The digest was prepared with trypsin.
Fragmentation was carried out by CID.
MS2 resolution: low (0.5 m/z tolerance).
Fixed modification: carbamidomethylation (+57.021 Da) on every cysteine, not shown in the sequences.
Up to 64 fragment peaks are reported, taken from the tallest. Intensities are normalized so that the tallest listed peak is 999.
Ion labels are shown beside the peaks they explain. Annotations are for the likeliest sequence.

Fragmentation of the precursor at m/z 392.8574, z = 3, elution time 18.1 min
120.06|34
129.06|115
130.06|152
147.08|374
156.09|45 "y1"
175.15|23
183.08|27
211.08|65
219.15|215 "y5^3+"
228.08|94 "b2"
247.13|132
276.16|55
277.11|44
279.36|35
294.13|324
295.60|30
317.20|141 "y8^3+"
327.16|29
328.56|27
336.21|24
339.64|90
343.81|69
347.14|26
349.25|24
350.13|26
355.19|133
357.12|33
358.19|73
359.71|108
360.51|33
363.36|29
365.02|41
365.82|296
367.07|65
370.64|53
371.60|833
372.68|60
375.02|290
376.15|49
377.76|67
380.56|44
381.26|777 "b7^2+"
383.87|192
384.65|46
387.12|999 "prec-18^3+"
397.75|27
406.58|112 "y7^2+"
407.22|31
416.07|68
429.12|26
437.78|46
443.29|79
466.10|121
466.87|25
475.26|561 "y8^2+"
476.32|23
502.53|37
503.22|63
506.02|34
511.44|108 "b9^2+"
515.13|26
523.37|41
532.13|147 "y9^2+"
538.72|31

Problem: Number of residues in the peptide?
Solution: 10 residues long.

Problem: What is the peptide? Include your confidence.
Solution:
1) LNHSATHLM(+15.99)H, very high, 98%